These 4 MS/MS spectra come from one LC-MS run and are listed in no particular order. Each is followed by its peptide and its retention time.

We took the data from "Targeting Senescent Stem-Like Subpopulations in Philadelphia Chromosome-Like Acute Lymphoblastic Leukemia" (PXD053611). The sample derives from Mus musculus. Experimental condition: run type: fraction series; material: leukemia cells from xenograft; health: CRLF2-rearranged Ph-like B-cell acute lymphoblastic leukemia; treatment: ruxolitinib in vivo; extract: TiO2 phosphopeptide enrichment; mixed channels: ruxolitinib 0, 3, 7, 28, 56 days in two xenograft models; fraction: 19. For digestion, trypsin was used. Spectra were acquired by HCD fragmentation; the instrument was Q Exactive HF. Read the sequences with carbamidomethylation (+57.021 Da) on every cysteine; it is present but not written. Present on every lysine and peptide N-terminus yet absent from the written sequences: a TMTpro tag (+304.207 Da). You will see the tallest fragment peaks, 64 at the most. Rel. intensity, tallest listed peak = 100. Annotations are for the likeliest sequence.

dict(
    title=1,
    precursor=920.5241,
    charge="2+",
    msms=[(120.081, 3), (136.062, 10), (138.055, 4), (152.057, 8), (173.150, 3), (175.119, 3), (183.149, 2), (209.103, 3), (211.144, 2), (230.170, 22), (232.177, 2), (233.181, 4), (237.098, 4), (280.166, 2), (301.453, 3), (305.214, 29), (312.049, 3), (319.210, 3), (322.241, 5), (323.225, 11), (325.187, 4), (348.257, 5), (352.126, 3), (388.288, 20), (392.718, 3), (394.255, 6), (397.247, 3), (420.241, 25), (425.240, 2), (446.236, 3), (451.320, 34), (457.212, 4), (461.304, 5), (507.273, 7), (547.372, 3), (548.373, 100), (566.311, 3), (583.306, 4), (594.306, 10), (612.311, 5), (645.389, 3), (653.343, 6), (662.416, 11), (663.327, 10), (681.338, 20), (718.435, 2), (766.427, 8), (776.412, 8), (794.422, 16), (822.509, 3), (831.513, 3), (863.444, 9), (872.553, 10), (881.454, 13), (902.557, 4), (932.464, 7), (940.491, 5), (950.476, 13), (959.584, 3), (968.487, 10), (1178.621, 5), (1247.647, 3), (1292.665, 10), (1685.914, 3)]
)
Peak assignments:
451.320  y1
548.373  y2
662.416  y3
872.553  y5
959.584  y6
420.241  b1
507.273  b2
594.306  b3
681.338  b4
794.422  b5
881.454  b6
968.487  b7
1178.621  b9
1292.665  b10
645.389  y3-NH3
663.327  b4-H2O
776.412  b5-H2O
863.444  b6-H2O
950.476  b7-H2O
566.311  a3
653.343  a4
766.427  a5
940.491  a7
183.149  int. PL-CO
211.144  int. PL
325.187  int. PLN
305.214  intact tag
Rank 1: DSSSLSSPLNPK (prob. 99%)
tR = 61.8 min

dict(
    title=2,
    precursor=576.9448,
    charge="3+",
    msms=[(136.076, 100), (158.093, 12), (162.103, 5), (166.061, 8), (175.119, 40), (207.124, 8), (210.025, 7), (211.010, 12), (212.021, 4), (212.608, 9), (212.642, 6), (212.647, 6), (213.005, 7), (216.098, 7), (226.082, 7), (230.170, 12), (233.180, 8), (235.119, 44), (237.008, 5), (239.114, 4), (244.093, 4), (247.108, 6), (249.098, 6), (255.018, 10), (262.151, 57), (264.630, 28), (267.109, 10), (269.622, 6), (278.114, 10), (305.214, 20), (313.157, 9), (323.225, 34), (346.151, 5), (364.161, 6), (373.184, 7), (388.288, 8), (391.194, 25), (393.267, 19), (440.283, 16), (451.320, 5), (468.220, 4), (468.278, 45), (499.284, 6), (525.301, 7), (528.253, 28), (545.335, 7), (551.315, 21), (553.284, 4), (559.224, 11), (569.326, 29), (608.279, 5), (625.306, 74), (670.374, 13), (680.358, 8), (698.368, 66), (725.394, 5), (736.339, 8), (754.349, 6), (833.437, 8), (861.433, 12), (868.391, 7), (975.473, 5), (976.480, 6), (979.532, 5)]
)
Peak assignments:
175.119  y1
262.151  y2
391.194  y3
528.253  y4
264.630  y4 2+
625.306  y5
313.157  y5 2+
754.349  y6
868.391  y7
468.278  b1
569.326  b2
698.368  b3
861.433  b4
975.473  b5
158.093  y1-NH3
373.184  y3-H2O
608.279  y5-NH3
736.339  y6-H2O
551.315  b2-H2O
680.358  b3-H2O
440.283  a1
670.374  a3
833.437  a4
207.124  int. PH-CO
216.098  int. NE-CO
226.082  int. NE-H2O
235.119  int. PH
239.114  int. HE-CO
244.093  int. NE
249.098  int. HE-H2O
267.109  int. HE
278.114  int. YN
346.151  int. EPH-H2O
364.161  int. EPH
136.076  imm(Y)
305.214  intact tag
976.480  b5 iso1
Rank 1: YTEYNEPHESR (prob. 99%)
tR = 25.2 min

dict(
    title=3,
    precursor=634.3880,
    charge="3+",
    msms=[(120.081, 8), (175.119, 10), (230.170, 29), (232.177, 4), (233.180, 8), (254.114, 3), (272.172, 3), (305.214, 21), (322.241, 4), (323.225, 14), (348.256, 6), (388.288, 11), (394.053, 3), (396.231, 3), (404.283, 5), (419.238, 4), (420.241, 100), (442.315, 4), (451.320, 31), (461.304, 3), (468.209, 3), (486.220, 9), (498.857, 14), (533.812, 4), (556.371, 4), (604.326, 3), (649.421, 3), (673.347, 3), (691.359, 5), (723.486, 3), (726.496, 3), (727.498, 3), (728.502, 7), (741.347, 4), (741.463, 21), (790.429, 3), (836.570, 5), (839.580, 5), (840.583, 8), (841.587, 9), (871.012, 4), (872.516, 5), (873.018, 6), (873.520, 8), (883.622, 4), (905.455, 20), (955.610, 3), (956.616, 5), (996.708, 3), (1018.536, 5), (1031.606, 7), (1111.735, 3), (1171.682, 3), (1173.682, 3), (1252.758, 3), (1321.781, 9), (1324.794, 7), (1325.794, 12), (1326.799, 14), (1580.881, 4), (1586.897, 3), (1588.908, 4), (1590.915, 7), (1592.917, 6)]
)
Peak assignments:
451.320  y1
883.622  y2
442.315  y2 2+
996.708  y3
498.857  y3 2+
1111.735  y4
556.371  y4 2+
649.421  y6 2+
741.463  y8 2+
420.241  b1
604.326  b3
691.359  b4
790.429  b5
905.455  b6
1018.536  b7
673.347  b4-H2O
486.220  int. PSSVD
305.214  intact tag
Rank 1: DPSSVDIKK (prob. 99%)
tR = 61.6 min

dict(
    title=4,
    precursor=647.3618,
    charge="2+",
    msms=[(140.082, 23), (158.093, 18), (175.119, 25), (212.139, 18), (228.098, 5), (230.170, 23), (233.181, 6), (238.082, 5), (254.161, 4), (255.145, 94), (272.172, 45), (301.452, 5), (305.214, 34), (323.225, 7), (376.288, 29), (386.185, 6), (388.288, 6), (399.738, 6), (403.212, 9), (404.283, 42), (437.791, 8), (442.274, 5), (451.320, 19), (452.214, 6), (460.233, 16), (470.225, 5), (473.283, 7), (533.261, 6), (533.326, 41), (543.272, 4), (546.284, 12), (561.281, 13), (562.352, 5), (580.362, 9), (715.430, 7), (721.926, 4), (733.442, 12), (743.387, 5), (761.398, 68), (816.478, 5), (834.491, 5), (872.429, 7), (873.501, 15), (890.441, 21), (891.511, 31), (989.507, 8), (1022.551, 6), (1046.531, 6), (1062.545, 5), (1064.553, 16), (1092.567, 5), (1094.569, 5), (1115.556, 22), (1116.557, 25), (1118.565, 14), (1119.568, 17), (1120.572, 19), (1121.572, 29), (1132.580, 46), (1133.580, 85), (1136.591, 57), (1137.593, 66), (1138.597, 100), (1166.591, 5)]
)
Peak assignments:
175.119  y1
272.172  y2
403.212  y3
460.233  y4
561.281  y5
761.398  y7
890.441  y8
404.283  b1
533.326  b2
733.442  b4
834.491  b5
891.511  b6
1022.551  b7
158.093  y1-NH3
254.161  y2-H2O
255.145  y2-NH3
386.185  y3-NH3
543.272  y5-H2O
743.387  y7-H2O
872.429  y8-H2O
715.430  b4-H2O
816.478  b5-H2O
873.501  b6-H2O
376.288  a1
305.214  intact tag
Rank 1: VELSTGMPR (prob. 99%)
tR = 58.8 min